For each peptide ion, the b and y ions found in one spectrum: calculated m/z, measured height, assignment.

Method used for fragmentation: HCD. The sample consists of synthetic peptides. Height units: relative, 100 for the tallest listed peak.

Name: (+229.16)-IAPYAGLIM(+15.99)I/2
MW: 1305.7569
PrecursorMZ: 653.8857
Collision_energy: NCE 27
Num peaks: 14
279.137 88 y2
343.254 2 b1
392.221 23 y3
414.291 9 b2
505.305 1 y4
562.327 1 y5
633.364 1 y6
674.407 8 b4
745.445 17 b5
802.466 67 b6
893.480 2 y8
915.550 100 b7
1028.634 88 b8
1175.670 3 b9

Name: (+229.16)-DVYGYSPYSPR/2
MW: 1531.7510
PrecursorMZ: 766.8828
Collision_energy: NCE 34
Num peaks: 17
175.119 19 y1
272.172 27 y2
345.197 100 b1
359.204 11 y3
444.266 47 b2
607.329 29 b3
619.320 23 y5
664.350 35 b4
706.352 14 y6
827.414 36 b5
869.415 8 y7
914.446 63 b6
926.437 32 y8
1089.500 40 y9
1174.562 15 b8
1188.568 37 y10
1261.594 9 b9

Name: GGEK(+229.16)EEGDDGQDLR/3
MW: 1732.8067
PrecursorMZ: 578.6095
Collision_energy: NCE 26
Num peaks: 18
115.050 12 b2
175.119 13 y1
244.093 18 b3
288.203 46 y2
301.179 34 b4++
365.700 13 b5++
430.222 13 b6++
516.246 8 b8++
588.310 40 y5
601.351 36 b4
703.337 33 y6
723.813 14 b12++
730.393 19 b5
745.868 16 y11++
818.364 19 y7
875.385 100 y8
1004.428 27 y9
1133.471 10 y10

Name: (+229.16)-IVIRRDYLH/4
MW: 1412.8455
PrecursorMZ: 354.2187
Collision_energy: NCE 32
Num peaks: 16
156.077 71 y1
269.161 5 y2
289.875 6 b5+++
328.217 100 b6+++
343.254 39 b1
356.258 1 b4++
357.873 3 y8+++
382.571 16 b7+++
420.266 5 b8+++
432.224 2 y3
434.308 1 b5++
442.323 16 b2
491.822 2 b6++
536.307 7 y8++
555.407 2 b3
573.353 3 b7++

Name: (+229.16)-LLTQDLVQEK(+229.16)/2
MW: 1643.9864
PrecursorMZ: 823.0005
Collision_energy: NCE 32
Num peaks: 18
343.254 100 b1
376.276 66 y1
456.338 67 b2
505.318 38 y2
557.386 32 b3
633.377 65 y3
685.445 18 b4
732.445 33 y4
800.472 99 b5
845.529 58 y5
913.556 40 b6
960.556 27 y6
1012.624 39 b7
1088.615 18 y7
1140.683 16 b8
1189.663 37 y8
1269.725 15 b9
1302.747 32 y9

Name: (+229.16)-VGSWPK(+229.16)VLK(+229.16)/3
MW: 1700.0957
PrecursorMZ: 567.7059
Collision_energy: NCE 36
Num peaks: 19
329.239 37 b1
376.276 35 y1
386.260 14 b2
473.292 32 b3
489.360 33 y2
521.873 100 y5++
557.345 34 b6++
588.428 22 y3
606.879 31 b7++
614.913 23 y6++
658.429 12 y7++
659.371 37 b4
663.421 21 b8++
686.939 86 y8++
945.686 6 y4
1042.739 23 y5
1113.682 1 b6
1212.750 1 b7
1372.872 3 y8

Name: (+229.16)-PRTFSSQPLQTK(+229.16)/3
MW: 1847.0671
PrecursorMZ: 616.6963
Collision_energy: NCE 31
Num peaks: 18
303.195 5 y3++
359.737 2 y4++
376.276 20 y1
408.263 45 y5++
453.256 8 b6++
477.323 55 y2
517.285 100 b7++
559.324 2 y8++
565.811 32 b8++
605.382 83 y3
622.353 50 b9++
686.383 30 b10++
718.466 20 y4
736.907 5 b11++
815.519 58 y5
905.504 10 b6
1033.563 67 b7
1243.700 8 b9

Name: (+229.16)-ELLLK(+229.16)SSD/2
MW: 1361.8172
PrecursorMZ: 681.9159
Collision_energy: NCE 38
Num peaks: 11
359.213 100 b1
472.297 73 b2
528.365 46 b5++
571.881 22 b6++
585.381 72 b3
615.397 18 b7++
665.367 34 y4
698.465 39 b4
778.451 29 y5
891.535 19 y6
1004.619 22 y7

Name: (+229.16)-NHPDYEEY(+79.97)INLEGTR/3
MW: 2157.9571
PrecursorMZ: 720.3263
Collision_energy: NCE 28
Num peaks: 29
175.119 9 y1
276.167 3 y2
333.188 25 y3
344.213 3 b1
347.180 51 b4++
428.711 26 b5++
462.231 22 y4
481.272 73 b2
493.232 66 b6++
557.754 55 b7++
575.315 17 y5
587.761 4 y9++
679.269 100 b8++
689.358 49 y6
693.352 10 b4
733.814 4 y11++
735.811 22 b9++
792.832 27 b10++
802.442 24 y7
839.853 45 y13++
849.374 10 b11++
856.415 6 b5
913.895 7 b12++
985.458 5 b6
1045.471 14 y8
1114.500 3 b7
1174.514 16 y9
1303.557 4 y10
1466.620 7 y11